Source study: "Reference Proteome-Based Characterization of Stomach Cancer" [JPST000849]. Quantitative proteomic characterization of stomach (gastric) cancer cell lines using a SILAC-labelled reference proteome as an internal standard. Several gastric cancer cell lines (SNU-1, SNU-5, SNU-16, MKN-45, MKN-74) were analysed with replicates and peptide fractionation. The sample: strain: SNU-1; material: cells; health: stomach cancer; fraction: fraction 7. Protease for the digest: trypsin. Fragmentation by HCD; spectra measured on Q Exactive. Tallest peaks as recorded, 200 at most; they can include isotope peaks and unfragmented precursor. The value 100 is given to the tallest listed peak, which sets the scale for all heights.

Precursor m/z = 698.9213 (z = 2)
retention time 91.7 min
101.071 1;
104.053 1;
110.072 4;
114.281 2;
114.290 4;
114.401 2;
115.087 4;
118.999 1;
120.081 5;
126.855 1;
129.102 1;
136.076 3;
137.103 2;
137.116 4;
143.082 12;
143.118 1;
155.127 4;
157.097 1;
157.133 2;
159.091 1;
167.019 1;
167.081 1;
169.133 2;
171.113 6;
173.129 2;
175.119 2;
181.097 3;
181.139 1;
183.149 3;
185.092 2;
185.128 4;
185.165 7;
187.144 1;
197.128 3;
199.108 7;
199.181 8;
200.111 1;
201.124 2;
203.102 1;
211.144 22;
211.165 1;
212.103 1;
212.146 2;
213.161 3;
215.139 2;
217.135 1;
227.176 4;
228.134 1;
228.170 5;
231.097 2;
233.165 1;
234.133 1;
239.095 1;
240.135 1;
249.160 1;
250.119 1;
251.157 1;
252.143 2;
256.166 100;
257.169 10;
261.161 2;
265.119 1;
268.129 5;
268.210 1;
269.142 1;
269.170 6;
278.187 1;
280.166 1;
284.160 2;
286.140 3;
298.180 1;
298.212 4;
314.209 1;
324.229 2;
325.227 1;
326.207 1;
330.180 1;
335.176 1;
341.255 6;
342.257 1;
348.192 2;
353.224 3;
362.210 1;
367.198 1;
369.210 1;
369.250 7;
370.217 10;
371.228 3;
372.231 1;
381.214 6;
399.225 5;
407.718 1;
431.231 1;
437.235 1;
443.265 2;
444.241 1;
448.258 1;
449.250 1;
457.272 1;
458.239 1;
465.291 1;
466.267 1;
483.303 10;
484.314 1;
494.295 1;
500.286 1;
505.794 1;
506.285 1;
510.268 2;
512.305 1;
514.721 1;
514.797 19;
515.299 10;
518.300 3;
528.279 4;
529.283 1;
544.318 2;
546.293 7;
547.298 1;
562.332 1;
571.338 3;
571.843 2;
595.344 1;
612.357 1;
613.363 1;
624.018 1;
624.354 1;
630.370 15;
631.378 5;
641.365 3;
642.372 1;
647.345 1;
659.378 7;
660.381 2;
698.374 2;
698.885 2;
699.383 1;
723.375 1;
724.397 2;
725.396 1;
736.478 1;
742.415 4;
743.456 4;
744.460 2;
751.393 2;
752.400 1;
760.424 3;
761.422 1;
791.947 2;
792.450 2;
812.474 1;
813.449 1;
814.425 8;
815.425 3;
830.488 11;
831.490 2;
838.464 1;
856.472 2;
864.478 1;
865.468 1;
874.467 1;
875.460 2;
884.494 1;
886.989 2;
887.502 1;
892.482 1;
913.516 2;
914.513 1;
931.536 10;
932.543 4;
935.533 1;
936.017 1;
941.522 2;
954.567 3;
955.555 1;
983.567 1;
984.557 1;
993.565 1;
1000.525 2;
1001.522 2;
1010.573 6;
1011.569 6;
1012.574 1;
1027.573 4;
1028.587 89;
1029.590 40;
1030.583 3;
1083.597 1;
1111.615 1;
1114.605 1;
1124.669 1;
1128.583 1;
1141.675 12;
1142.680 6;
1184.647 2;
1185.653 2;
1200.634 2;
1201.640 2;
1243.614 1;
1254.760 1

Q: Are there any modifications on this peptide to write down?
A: Yes, the following: a heavy SILAC label on K13.

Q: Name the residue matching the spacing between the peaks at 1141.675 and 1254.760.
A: The residue matching the gap of 113.085 is leucine or isoleucine (L/I), residue mass 113.084.

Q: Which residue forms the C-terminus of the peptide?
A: Lysine [K].

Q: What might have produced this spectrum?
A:
#1 AAILPTSIFLTNK[Label:13C(6)15N(2)], confident

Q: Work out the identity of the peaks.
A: 155.127 -> y1; 269.170 -> y2; 370.217 -> y3; 483.303 -> y4; 630.370 -> y5; 743.456 -> y6; 830.488 -> y7; 931.536 -> y8; 466.267 -> y8(2+); 1028.587 -> y9; 514.797 -> y9(2+); 1141.675 -> y10; 571.338 -> y10(2+); 1254.760 -> y11; 143.082 -> b2; 256.166 -> b3; 369.250 -> b4; 137.116 -> y1-H2O; 252.143 -> y2-NH3; 465.291 -> y4-H2O; 612.357 -> y5-H2O; 812.474 -> y7-H2O; 913.516 -> y8-H2O; 1010.573 -> y9-H2O; 505.794 -> y9-H2O(2+); 506.285 -> y9-NH3(2+); 562.332 -> y10-H2O(2+); 115.087 -> a2; 228.170 -> a3; 341.255 -> a4; 157.133 -> int AI-CO; 171.113 -> int PT-CO; 173.129 -> int SI-CO; 181.097 -> int PT-H2O; 183.149 -> int LP-CO; 185.128 -> int AI; 187.144 -> int LT-CO; 197.128 -> int LT-H2O; 199.108 -> int PT; 199.181 -> int IL-CO; 201.124 -> int SI; 211.144 -> int LP; 215.139 -> int LT; 227.176 -> int IL; 233.165 -> int IF-CO; 261.161 -> int IF; 268.129 -> int PTS-H2O; 286.140 -> int PTS; 298.212 -> int AIL; 324.229 -> int ILP; 330.180 -> int SIF-H2O; 348.192 -> int SIF; 362.210 -> int FLT; 399.225 -> int LPTS; 546.293 -> int PTSIF; 659.378 -> int PTSIFL; 120.081 -> F immonium; 200.111 -> int PT M+1; 212.146 -> int LP M+1; 257.169 -> b3 M+1; 342.257 -> a4 M+1; 515.299 -> y9(2+) M+1; 547.298 -> int PTSIF M+1; 571.843 -> y10(2+) M+1; 631.378 -> y5 M+1; 660.381 -> int PTSIFL M+1; 744.460 -> y6 M+1; 831.490 -> y7 M+1; 914.513 -> y8-H2O M+1; 932.543 -> y8 M+1; 1011.569 -> y9-H2O M+1; 1012.574 -> y9-H2O M+2; 1029.590 -> y9 M+1; 1142.680 -> y10 M+1